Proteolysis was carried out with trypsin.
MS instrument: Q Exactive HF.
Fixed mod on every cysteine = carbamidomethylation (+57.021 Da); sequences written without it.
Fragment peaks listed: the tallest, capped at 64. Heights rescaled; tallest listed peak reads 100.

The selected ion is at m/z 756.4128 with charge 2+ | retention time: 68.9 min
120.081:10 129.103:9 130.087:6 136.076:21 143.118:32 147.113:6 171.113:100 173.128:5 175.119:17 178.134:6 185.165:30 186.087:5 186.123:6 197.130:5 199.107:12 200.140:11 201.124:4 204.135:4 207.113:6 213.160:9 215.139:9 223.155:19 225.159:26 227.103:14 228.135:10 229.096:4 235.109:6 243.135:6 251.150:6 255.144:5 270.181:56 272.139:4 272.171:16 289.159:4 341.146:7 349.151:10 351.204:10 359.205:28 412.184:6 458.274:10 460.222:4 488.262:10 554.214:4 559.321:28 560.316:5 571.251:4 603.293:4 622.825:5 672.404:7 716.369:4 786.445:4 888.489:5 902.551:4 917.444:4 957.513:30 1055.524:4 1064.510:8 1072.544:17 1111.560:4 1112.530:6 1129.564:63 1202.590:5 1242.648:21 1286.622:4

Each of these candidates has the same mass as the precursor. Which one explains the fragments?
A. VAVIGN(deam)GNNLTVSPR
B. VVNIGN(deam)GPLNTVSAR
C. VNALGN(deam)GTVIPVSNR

Answer: A
b and y ions matched to peaks: 13 for A, 1 for B and 2 for C.

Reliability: 0.99
Assigned peaks: y1 +R (175.119), y2 +P (272.171), y3 +S (359.205), y4 +V (458.274), y5 +T (559.321), y6 +L (672.404), y7 +N (786.445), y9 +GN (957.513), y10 +N(deam) (1072.544), y11 +G (1129.564), y12 +I (1242.648), b2 +VA (171.113), b3 +V (270.181), y2-NH3 (255.144), y10-NH3 (1055.524), y11-H2O (1111.560), y11-NH3 (1112.530), a2 (143.118), internal TV-CO (173.128), internal VI-CO (185.165), internal LT-H2O (197.130), internal NL-CO (200.140), internal TV (201.124), internal VI (213.160), internal LT (215.139), internal NL (228.135)